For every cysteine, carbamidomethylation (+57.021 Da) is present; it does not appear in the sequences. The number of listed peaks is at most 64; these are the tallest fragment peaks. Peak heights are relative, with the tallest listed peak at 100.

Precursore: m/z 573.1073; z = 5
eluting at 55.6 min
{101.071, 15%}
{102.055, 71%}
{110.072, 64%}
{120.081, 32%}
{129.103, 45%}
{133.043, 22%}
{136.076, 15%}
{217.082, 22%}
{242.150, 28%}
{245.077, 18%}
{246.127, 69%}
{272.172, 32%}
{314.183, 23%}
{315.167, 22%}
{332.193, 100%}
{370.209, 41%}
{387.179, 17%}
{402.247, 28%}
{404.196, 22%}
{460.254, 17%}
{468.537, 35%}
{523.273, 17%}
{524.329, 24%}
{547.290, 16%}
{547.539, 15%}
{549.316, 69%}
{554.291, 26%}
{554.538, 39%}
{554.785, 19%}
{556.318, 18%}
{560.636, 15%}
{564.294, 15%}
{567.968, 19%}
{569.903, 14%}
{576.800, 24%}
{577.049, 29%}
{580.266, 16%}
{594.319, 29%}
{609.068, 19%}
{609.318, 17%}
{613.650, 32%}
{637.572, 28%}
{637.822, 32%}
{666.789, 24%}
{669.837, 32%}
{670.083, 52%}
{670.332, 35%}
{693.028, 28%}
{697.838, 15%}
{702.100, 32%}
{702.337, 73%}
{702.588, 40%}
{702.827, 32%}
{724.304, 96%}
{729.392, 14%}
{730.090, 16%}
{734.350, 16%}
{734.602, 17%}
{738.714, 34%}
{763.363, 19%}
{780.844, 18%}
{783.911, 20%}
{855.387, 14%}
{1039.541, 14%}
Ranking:
* VREPKEENVTLGPAVRDGEHVFGVAR [highly likely, 90%]
Chemical formula: C124H201N39O39
Error: +2.0 ppm
Cleavages seen: 8 of 25
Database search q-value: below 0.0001
Measured neutral mass: 2860.500 Da
Order not fixed by the main ion series: V1-E6, E7-V9, G12-E19, G23-R26
Matched peaks: 102.06 is imm E, 110.07 is imm H, 120.08 is b2-17^2, 370.21 is b6^2, 402.25 is y4, 549.32 is y5, 560.64 is y16^3, 594.32 is y17^3, 693.03 is b19^3, 738.71 is b20^3, 783.91 is y15^2

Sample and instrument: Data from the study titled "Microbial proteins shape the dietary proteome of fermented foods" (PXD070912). Enzymatic digestion was performed using trypsin. Measured on Orbitrap Exploris 480 (HCD).